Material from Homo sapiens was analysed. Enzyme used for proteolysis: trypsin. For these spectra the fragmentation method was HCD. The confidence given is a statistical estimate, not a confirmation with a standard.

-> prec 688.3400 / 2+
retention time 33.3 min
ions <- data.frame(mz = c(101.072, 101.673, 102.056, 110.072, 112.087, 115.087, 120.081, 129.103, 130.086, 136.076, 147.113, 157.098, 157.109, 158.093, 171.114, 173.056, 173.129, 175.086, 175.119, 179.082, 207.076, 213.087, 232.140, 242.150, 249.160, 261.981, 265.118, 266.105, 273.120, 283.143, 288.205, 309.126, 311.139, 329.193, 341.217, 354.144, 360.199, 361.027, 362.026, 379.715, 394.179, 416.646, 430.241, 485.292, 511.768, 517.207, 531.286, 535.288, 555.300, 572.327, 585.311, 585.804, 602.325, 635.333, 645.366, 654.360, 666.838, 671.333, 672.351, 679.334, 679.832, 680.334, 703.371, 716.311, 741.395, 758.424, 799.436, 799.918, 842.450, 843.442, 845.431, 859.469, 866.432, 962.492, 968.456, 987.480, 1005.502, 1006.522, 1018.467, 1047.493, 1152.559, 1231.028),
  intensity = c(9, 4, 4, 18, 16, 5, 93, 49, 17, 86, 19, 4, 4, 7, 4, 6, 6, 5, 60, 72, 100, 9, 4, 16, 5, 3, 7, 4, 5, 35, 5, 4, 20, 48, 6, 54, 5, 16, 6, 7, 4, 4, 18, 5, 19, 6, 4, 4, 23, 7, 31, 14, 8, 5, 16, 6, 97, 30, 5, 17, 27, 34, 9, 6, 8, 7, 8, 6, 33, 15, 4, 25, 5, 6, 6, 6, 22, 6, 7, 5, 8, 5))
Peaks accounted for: 175.119 = y1 +R | 232.140 = y2 +G | 329.193 = y3 +P | 485.292 = y4 +R | 572.327 = y5 +S | 758.424 = y7 +SV | 379.715 = y7^2 | 859.469 = y8 +T | 430.241 = y8^2 | 511.768 = y9^2 +Y | 585.311 = y10^2 +F | 207.076 = b1 +[+43.0058]-Y | 354.144 = b2 +F | 517.207 = b3 +Y | 1047.493 = b8 | 157.109 = y1-H2O | 158.093 = y1-NH3 | 555.300 = y5-NH3 | 654.360 = y6-NH3 | 741.395 = y7-NH3 | 842.450 = y8-NH3 | 1005.502 = y9-NH3 | 179.082 = a1 | 679.334 = parent-H2O^2 | 679.832 = parent-NH3^2 | 265.118 = internal YT | 283.143 = internal FY-CO | 311.139 = internal FY | 112.087 = Imm-R-NH3 | 120.081 = Imm-F | 136.076 = Imm-Y | 680.334 = parent-NH3^2+i
First choice: [+43.0058]-YFYTSVSRPGR
Confidence: firm
Theoretical neutral mass: 1374.6680 Da
Cleavages seen: 9 of 10
Species: Homo sapiens
Precursor neutral mass: 1374.665 Da